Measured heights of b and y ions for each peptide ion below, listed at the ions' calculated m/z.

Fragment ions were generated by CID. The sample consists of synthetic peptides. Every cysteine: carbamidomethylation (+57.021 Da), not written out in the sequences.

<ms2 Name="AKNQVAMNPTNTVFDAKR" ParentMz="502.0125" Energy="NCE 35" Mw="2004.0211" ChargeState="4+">
<mz>163.7642 175.1190 187.6292 200.1394 212.7870 221.6241 245.1426 271.1583 279.4923 303.2139 306.6768 314.1823 318.6768 351.1892 368.2110 372.1971 374.2510 383.5401 418.7349 421.5544 429.2185 442.2408 475.7563 477.7449 489.2780 521.9365 526.2802 528.2687 541.3093 564.6226 574.8066 585.2902 610.9771 612.3464 631.8280 635.8141 636.3464 645.3353 685.3483 697.3483 732.8668 735.4148 743.3868 782.4011 816.3959 836.4625 846.4303 851.9145 857.4298 903.4518 950.5054 954.4825</mz>
<intensity>1 2 3 2 1 1 1 5 1 1 9 2 1 1 1 15 2 41 1 31 18 4 10 3 16 3 5 2 9 1 100 1 1 18 44 1 4 3 1 28 28 1 9 1 1 1 1 1 6 1 1 1</intensity>
<ion>"y4+++" "y1" "y3++" "b2" "y5+++" "b4++" "y4++" "b5++" "y7+++" "y2" "b6++" "b3" "y5++" "y9+++" "y6++" "b7++" "y3" "y10+++" "y7++" "y11+++" "b8++" "b4" "y8++" "b9++" "y4" "y14+++" "y9++" "b10++" "b5" "y15+++" "y10++" "b11++" "b17+++" "b6" "y11++" "b12++" "y5" "y17+++" "b13++" "y12++" "y13++" "y6" "b7" "y14++" "b15++" "y7" "y15++" "b16++" "b8" "y16++" "y8" "b9"</ion>
</ms2>

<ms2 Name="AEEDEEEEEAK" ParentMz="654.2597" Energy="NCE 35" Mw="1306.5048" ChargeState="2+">
<mz>201.0870 218.1499 303.1425 330.1296 347.1925 367.6638 432.1851 445.1565 476.2351 489.6985 554.2198 574.1991 605.2777 618.7411 703.2417 734.3203 832.2843 863.3629 961.3269 978.3898 1090.3695 1107.4324 1161.4066 1236.4750</mz>
<intensity>19 8 1 12 12 1 1 11 28 1 25 15 38 5 12 48 12 30 12 61 19 100 11 1</intensity>
<ion>"b2" "y2" "y5++" "b3" "y3" "y6++" "y7++" "b4" "y4" "y8++" "y9++" "b5" "y5" "y10++" "b6" "y6" "b7" "y7" "b8" "y8" "b9" "y9" "b10" "y10"</ion>
</ms2>

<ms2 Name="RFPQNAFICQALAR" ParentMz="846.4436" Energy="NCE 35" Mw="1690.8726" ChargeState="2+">
<mz>246.1561 304.1768 359.2401 401.2296 416.2289 430.2773 431.2219 487.7640 525.2817 529.2881 558.3358 567.7793 582.3032 643.3311 646.3324 667.3271 694.8588 714.3682 718.3665 723.8692 759.3878 768.3930 831.4506 861.4366 974.5207 978.5189 1049.5560 1134.5513 1163.5990 1262.6099 1291.6576 1333.6470 1388.7103 1446.7311 1517.7682 1535.7787</mz>
<intensity>1 13 7 2 3 7 6 10 1 10 16 10 5 14 9 49 14 22 26 21 20 19 31 27 60 29 31 14 18 13 7 21 100 16 54 45</intensity>
<ion>"y2" "b2" "y3" "b3" "y7++" "y4" "b7++" "b8++" "y9++" "b4" "y5" "b9++" "y10++" "b5" "y11++" "b11++" "y12++" "b6" "y6" "b12++" "b13++" "y13++" "y7" "b7" "b8" "y8" "y9" "b9" "y10" "b10" "y11" "b11" "y12" "b12" "b13" "y13"</ion>
</ms2>

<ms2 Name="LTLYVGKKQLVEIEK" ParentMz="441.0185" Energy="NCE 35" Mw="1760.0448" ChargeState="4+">
<mz>147.1128 195.1234 215.1390 259.6447 276.1554 301.8603 309.1789 328.2231 344.5464 365.7209 372.2325 382.2411 388.2393 389.2395 391.2397 415.2639 424.2625 429.7502 452.2867 458.2781 478.6169 491.2864 493.7977 495.9728 516.3116 516.3160 518.2820 538.9870 557.8452 586.3559 590.3548 617.3505 622.3923 635.8901 647.3763 686.9136 717.4218 730.4345 743.4556 773.9638 775.4713 807.9769 858.4931 903.5662 986.5881 1031.6248 1171.7045 1270.7729</mz>
<intensity>1 1 6 1 1 1 1 1 1 1 1 1 1 1 1 4 1 1 1 1 9 1 1 1 100 100 5 1 1 5 1 1 1 10 1 1 10 1 1 1 1 1 1 1 1 1 1 1</intensity>
<ion>"y1" "y3++" "b2" "y4++" "y2" "b8+++" "y5++" "b3" "b9+++" "y6++" "y9+++" "b10+++" "b7++" "y3" "y10+++" "b11+++" "y11+++" "y7++" "b8++" "b12+++" "y12+++" "b4" "y8++" "b13+++" "y13+++" "b9++" "y4" "b14+++" "y9++" "y10++" "b5" "y5" "b11++" "y11++" "b6" "b12++" "y12++" "y6" "b13++" "y13++" "b7" "b14++" "y7" "b8" "y8" "b9" "y10" "y11"</ion>
</ms2>

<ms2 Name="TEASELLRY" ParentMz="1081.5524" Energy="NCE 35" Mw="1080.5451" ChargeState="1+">
<mz>302.1347 338.1823 389.1667 451.2664 518.2093 564.3504 631.2933 693.3930 744.3774 780.4250 851.4622 900.4785 980.5048</mz>
<intensity>1 1 1 2 2 20 4 3 2 3 100 29 2</intensity>
<ion>"b3" "y2" "b4" "y3" "b5" "y4" "b6" "y5" "b7" "y6" "y7" "b8" "y8"</ion>
</ms2>

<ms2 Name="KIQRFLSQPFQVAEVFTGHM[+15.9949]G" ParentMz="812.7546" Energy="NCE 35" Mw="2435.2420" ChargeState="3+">
<mz>242.1863 333.1392 337.2108 360.1336 370.2449 393.7529 417.1551 437.2689 447.1947 501.2982 518.2028 526.3460 532.2475 549.8246 596.2768 623.3588 665.2712 669.8110 673.4144 687.3881 718.3373 736.9222 764.3396 772.4408 782.3666 786.4985 836.9621 873.5305 882.4247 886.4963 893.3822 955.9589 960.0305 964.4193 1001.5891 1010.5544 1034.0095 1039.0651 1063.4877 1098.0387 1098.6418 1107.5946 1154.5808 1191.5463 1245.7102 1338.6147 1373.7688 1435.6675 1472.8373 1543.8744 1563.7261 1650.7581</mz>
<intensity>1 1 1 6 3 2 9 1 1 24 19 7 1 6 3 26 48 12 11 38 50 100 45 51 17 24 48 15 4 53 30 5 14 66 57 23 6 9 35 7 13 23 20 13 3 6 2 11 1 1 1 1</intensity>
<ion>"b2" "y6++" "b5++" "y3" "b3" "b6++" "y4" "b7++" "y8++" "b8++" "y5" "b4" "y10++" "b9++" "y11++" "b10++" "y6" "y12++" "b5" "b11++" "y13++" "b12++" "y7" "b13++" "y14++" "b6" "b14++" "b7" "y16++" "b15++" "y8" "y17++" "b16++" "y9" "b8" "b17++" "y18++" "b18++" "y10" "y19++" "b9" "b19++" "y20++" "y11" "b10" "y12" "b11" "y13" "b12" "b13" "y14" "y15"</ion>
</ms2>

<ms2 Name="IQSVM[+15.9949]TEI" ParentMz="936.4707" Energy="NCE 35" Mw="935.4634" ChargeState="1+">
<mz>329.1819 362.1922 428.2504 509.2276 575.2858 608.2960 676.3334 695.3280 805.3760 823.3866</mz>
<intensity>1 2 4 48 29 13 17 26 100 8</intensity>
<ion>"b3" "y3" "b4" "y4" "b5" "y5" "b6" "y6" "b7" "y7"</ion>
</ms2>

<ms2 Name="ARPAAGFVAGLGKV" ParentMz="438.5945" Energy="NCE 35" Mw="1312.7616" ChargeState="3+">
<mz>228.1455 234.1399 237.1577 246.1812 262.6506 272.6763 303.2027 322.2105 325.1983 336.1848 385.7190 395.7447 396.2354 416.2867 421.2376 424.2554 449.7483 459.7740 467.2725 473.3082 506.2903 524.2939 534.8011 544.3453 598.8486 621.8695 643.4138 671.3624 770.4308 790.4822 841.4679 898.4894 1011.5734 1068.5948</mz>
<intensity>1 1 1 2 1 5 15 7 2 7 46 1 1 6 63 2 8 1 1 35 24 2 5 20 100 1 2 5 3 1 1 1 1 1</intensity>
<ion>"b2" "b5++" "y5++" "y2" "b6++" "y6++" "y3" "y7++" "b3" "b7++" "b8++" "y8++" "b4" "y4" "b9++" "y9++" "b10++" "y10++" "b5" "y5" "b11++" "b6" "b12++" "y6" "b13++" "y13++" "y7" "b7" "b8" "y8" "b9" "b10" "b11" "b12"</ion>
</ms2>

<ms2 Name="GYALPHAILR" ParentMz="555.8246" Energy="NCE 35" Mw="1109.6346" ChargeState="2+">
<mz>175.1190 221.0921 288.2030 292.1292 305.1952 320.1661 353.7216 355.6847 401.2871 405.2133 410.2636 412.2267 445.7822 468.7687 472.3242 502.2660 527.3138 609.3831 639.3250 706.4359 710.3621 819.5200 823.4461 890.5571 936.5302</mz>
<intensity>1 12 2 37 7 1 18 1 3 6 8 1 10 1 6 1 2 4 1 100 2 5 2 5 2</intensity>
<ion>"y1" "b2" "y2" "b3" "y5++" "b6++" "y6++" "b7++" "y3" "b4" "y7++" "b8++" "y8++" "b9++" "y4" "b5" "y9++" "y5" "b6" "y6" "b7" "y7" "b8" "y8" "b9"</ion>
</ms2>

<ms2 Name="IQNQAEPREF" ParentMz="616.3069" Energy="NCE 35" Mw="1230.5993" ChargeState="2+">
<mz>242.1499 295.1288 339.1663 356.1928 438.7141 451.2299 469.2462 484.2514 495.7356 533.7675 548.2827 555.2885 559.7649 677.3253 684.3311 748.3624 781.3839 876.4210 937.4850 990.4639 1066.5276 1118.5225</mz>
<intensity>14 1 1 3 1 4 1 7 5 9 100 10 7 22 30 25 1 8 2 40 1 1</intensity>
<ion>"b2" "y2" "y5++" "b3" "y7++" "y3" "b8++" "b4" "y8++" "b9++" "y4" "b5" "y9++" "y5" "b6" "y6" "b7" "y7" "b8" "y8" "b9" "y9"</ion>
</ms2>